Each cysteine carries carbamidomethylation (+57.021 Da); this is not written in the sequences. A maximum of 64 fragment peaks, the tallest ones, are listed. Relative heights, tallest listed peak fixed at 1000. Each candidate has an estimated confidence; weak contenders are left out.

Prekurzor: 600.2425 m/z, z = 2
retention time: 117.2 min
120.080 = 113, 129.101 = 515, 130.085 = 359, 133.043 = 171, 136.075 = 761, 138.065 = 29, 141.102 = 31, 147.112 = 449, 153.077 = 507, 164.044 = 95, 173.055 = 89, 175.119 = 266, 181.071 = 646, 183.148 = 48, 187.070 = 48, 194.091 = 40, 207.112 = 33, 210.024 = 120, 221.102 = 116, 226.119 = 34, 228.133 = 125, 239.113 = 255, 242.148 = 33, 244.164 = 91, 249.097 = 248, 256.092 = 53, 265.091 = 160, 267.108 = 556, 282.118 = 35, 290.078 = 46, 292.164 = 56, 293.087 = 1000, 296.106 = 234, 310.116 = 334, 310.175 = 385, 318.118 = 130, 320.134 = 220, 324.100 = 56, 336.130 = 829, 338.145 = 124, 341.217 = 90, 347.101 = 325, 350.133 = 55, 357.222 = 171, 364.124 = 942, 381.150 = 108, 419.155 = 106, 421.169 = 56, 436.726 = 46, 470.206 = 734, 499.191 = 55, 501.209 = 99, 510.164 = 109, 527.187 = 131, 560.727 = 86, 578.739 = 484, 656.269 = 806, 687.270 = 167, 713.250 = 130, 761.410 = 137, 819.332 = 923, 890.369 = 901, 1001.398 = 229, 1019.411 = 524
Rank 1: [Carbamyl]-HEAYGECYK [fairly confident, 90%]
Modified residues: carbamylation on the N-terminus
Precursor error: -0.7 ppm
Backbone bonds with an ion: 7 of 8
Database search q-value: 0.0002
Source protein: Collagen alpha-2(VI) chain (COL6A2, P12110)
Location: 240-248
Organism: Homo sapiens
Precursor neutral mass: 1198.470 Da
Stretches of unproven order: G5-E6
Fragment ions: 147.112 = y1 +K, 310.175 = y2 +Y, 470.206 = y3 +C, 656.269 = y5 +GE, 819.332 = y6 +Y, 890.369 = y7 +A, 1019.411 = y8 +E, 181.071 = b1 +[Carbamyl]-H, 310.116 = b2 +E, 381.150 = b3 +A, 527.187 = b8^2, 129.101 = y1-H2O, 130.085 = y1-NH3, 292.164 = y2-H2O, 1001.398 = y8-H2O, 501.209 = y8-H2O^2, 153.077 = a1, 282.118 = a2, 187.070 = internal GE, 290.078 = internal EC, 296.106 = internal CY-CO, 324.100 = internal CY, 347.101 = internal GEC, 350.133 = internal YGE, 421.169 = internal EAYG, 510.164 = internal YGEC, 133.043 = imm(C(cam)), 136.075 = imm(Y)

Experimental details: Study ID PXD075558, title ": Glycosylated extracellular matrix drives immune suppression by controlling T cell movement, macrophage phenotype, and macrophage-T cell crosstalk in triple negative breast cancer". Biological source: Homo sapiens. Proteolysis was carried out with trypsin. Which instrument? Q Exactive.